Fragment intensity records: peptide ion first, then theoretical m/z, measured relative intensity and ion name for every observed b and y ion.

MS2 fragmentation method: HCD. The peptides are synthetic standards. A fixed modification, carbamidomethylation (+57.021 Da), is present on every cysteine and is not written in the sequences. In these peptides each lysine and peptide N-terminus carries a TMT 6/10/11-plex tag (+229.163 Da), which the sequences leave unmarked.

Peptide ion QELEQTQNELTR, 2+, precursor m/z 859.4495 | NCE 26
175.119 61 y1
276.167 12 y2
358.229 87 b1
389.251 44 y3
487.271 100 b2
518.293 8 y4
600.355 61 b3
632.336 14 y5
729.398 87 b4
760.395 18 y6
857.457 55 b5
861.442 28 y7
958.504 28 b6
989.501 77 y8
1086.563 31 b7
1118.544 60 y9
1200.606 18 b8
1231.628 73 y10
1329.648 64 b9
1360.670 95 y11
1442.732 25 b10
1543.780 35 b11

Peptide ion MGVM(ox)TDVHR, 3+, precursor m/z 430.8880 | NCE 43
156.593 6 y2²⁺
175.119 47 y1
206.127 3 y3²⁺
263.640 1 y4²⁺
312.178 25 y2
361.211 28 b1
411.246 36 y3
418.232 100 b2
517.301 51 b3
526.273 16 y4
627.321 9 y5
664.336 1 b4

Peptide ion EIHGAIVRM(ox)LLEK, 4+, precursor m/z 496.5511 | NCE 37
305.182 37 b3²⁺
333.692 29 b4²⁺
359.213 59 b1
369.211 19 b5²⁺
376.276 22 y1
425.753 10 b6²⁺
472.297 100 b2
475.287 5 b7²⁺
504.636 3 y11³⁺
505.318 29 y2
553.338 3 b8²⁺
567.349 7 y7²⁺
609.356 7 b3
618.402 15 y3
623.891 7 y8²⁺
626.855 2 b9²⁺
659.410 7 y9²⁺
666.377 3 b4
687.921 22 y10²⁺
731.486 7 y4
737.414 3 b5

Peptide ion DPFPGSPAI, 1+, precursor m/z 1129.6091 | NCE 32
203.139 1 y2
300.192 30 y3
345.197 86 b1
387.224 6 y4
442.250 20 b2
541.298 61 y6
589.318 100 b3
686.371 6 b4
688.366 6 y7
743.393 20 b5
785.419 19 y8
830.425 51 b6
927.477 1 b7
998.514 9 b8

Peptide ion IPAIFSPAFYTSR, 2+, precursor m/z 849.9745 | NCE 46
175.119 56 y1
262.151 19 y2
343.254 100 b1
363.199 13 y3
440.307 11 b2
511.344 35 b3
526.262 13 y4
538.264 5 y9²⁺
624.428 33 b4
673.330 9 y5
744.367 5 y6
771.497 10 b5
841.420 24 y7
858.529 10 b6
928.452 12 y8
1026.619 2 b8
1075.521 12 y9
1188.605 4 y10
1259.642 5 y11
1356.695 19 y12

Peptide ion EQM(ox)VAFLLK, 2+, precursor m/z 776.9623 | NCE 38
359.213 70 b1
376.276 100 y1
487.271 49 b2
489.360 53 y2
602.444 40 y3
634.307 14 b3
733.375 9 b4
749.512 37 y4
804.412 11 b5
820.549 39 y5
919.618 16 y6
951.481 9 b6
1064.565 7 b7
1177.649 4 b8

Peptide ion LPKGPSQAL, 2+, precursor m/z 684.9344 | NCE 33
331.198 1 y3
343.254 100 b1
427.797 10 b4²⁺
440.307 1 b2
476.323 2 b5²⁺
513.811 19 y8²⁺
515.282 2 y5
519.839 12 b6²⁺
572.304 4 y6
583.869 50 b7²⁺
619.387 47 b8²⁺
797.565 2 b3
854.586 2 b4
929.562 2 y7
1026.615 54 y8

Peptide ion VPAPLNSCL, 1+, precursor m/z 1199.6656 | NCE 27
292.133 1 y2
329.239 32 b1
426.291 3 b2
493.208 2 y4
497.328 30 b3
703.344 51 y6
707.465 11 b5
774.381 3 y7
821.508 10 b6
871.434 100 y8
908.540 6 b7
1068.571 6 b8